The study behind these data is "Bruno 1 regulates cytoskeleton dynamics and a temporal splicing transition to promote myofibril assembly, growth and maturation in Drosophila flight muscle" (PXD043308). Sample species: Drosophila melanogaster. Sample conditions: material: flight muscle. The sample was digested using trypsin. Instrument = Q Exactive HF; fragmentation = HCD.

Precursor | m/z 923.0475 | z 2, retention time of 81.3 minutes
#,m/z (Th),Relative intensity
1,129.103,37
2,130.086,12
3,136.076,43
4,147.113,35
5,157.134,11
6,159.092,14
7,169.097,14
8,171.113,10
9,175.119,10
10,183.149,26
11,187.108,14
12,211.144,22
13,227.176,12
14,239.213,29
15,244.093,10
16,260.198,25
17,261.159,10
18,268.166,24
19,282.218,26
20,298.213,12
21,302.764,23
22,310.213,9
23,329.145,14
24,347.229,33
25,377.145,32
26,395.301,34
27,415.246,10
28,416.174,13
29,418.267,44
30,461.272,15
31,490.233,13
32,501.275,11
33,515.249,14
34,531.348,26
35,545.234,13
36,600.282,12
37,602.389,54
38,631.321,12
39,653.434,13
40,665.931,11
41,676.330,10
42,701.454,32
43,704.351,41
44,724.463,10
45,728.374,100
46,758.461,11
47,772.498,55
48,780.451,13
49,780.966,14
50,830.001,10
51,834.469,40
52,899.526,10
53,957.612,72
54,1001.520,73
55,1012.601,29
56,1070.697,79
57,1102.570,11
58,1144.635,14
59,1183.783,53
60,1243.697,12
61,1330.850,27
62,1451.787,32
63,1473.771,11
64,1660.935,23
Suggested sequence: VSVNDFIIK(+57.02)AVAIASLK
Confidence: very likely, 90%
Modified residues: carbamidomethylation on K9
Chemical formula: C85H145N21O24
Theoretical neutral mass: 1844.0771 Da
Mass error: +1.8 ppm
Explained intensity: 51%
Backbone bonds with an ion: 14 of 16
Observed mass: 1844.080 Da
Order not fixed by the main ion series: V1-S2, N4-D5
Fragment annotation:
m/z 147.113: y1
m/z 260.198: y2
m/z 347.229: y3
m/z 418.267: y4
m/z 531.348: y5
m/z 602.389: y6
m/z 701.454: y7
m/z 772.498: y8
m/z 957.612: y9
m/z 1070.697: y10
m/z 1183.783: y11
m/z 1330.850: y12
m/z 665.931: y12++
m/z 780.451: y14++
m/z 830.001: y15++
m/z 187.108: b2
m/z 515.249: b5
m/z 1144.635: b10
m/z 1243.697: b11
m/z 129.103: y1-H2O
m/z 130.086: y1-NH3
m/z 169.097: b2-H2O
m/z 268.166: b3-H2O
m/z 171.113: AV internal
m/z 227.176: II internal
m/z 261.159: FI internal
m/z 329.145: VND internal
m/z 377.145: NDF internal
m/z 490.233: NDFI internal